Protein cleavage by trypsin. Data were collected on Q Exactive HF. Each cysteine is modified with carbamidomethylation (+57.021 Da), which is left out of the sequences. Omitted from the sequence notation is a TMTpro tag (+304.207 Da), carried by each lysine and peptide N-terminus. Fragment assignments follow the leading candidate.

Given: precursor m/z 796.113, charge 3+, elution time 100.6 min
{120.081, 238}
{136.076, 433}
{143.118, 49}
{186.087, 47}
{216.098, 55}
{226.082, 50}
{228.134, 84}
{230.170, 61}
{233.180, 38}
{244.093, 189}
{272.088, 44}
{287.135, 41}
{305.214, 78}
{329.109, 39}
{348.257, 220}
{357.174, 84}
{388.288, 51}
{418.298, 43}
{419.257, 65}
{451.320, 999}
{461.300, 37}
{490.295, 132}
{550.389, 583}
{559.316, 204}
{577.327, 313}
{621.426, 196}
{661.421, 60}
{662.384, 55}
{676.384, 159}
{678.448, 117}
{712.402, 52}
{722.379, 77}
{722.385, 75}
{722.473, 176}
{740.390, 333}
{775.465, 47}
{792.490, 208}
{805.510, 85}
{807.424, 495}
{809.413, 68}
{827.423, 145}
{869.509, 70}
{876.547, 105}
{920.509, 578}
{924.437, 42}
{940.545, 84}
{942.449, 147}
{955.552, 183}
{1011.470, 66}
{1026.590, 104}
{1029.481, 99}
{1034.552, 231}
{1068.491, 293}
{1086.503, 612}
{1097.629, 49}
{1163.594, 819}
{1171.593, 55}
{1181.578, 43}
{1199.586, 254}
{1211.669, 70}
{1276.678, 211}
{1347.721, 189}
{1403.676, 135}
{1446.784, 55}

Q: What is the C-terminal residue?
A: K = lysine.

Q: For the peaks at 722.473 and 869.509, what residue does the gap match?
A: The residue mass of methionine (M) with oxidation is 147.035, which matches the gap of 147.036.

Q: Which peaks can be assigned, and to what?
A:
451.320 → y(1)
550.389 → y(2)
621.426 → y(3)
722.473 → y(4)
869.509 → y(5)
940.545 → y(6)
418.298 → b(1)
676.384 → b(3)
807.424 → b(4)
920.509 → b(5)
1034.552 → b(6)
1163.594 → b(7)
1276.678 → b(8)
1347.721 → b(9)
1446.784 → b(10)
805.510 → y(5)-64
876.547 → y(6)-64
216.098 → internal-NE-28
226.082 → internal-NE-18
228.134 → internal-IN
244.093 → internal-NE
357.174 → internal-INE
305.214 → tag ion

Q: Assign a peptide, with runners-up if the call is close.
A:
#1 LEEMINELAVAM[+15.9949]TAVK, 0.99